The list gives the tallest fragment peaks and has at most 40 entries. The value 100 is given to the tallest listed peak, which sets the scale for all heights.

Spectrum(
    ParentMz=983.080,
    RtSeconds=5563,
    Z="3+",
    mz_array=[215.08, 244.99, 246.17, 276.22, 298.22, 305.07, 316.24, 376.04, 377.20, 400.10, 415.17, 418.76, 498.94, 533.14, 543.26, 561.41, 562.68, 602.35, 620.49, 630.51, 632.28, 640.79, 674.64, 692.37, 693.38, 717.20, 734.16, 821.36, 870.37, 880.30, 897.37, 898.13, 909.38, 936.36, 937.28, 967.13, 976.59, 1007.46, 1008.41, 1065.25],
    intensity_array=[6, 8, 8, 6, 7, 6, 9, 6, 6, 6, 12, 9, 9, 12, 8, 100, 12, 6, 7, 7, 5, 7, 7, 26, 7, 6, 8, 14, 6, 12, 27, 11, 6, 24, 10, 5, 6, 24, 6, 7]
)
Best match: [Acetyl]-MMNNSNYSDASGLGLVDEADEMPSTEK 99%
Mods: acetylation on the N-terminus
Calculated mass: 2946.2205 Da
Bond coverage: 9 of 26
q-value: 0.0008
Source protein: Filamin-C (Flnc, Q8VHX6)
Protein positions: 1-27
Organism: Mus musculus
Neutral mass: 2946.218 Da
Residues whose order the peaks leave open: M1-M2, S5-Y7, S8-E18, P23-T25, E26-K27
Ion assignments: y5 = 561.41; b7 = 897.37; y6 = 692.37; y8 = 936.36; y9 = 1007.46; y7 = 821.36; b4 = 533.14; b7-NH3 = 880.30; y8 isotope = 937.28; y5-H2O = 543.26; y6 isotope = 693.38; y9 isotope = 1008.41; y2 = 276.22; b6-NH3 = 717.20; b2 = 305.07

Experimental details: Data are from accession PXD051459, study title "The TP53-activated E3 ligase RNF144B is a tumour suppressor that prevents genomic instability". The sample derives from Mus musculus. Conditions of this sample: material: oncogene-expressing (E1A, HRas G12V) mouse embryonic fibroblasts; genotype: control shRNA (Renilla); medium: DMEM with 10% FBS. The protein sample was treated with trypsin for digestion. Recorded with HCD fragmentation (instrument: Orbitrap Eclipse). Low-resolution MS/MS; allow 0.5 m/z on fragment masses.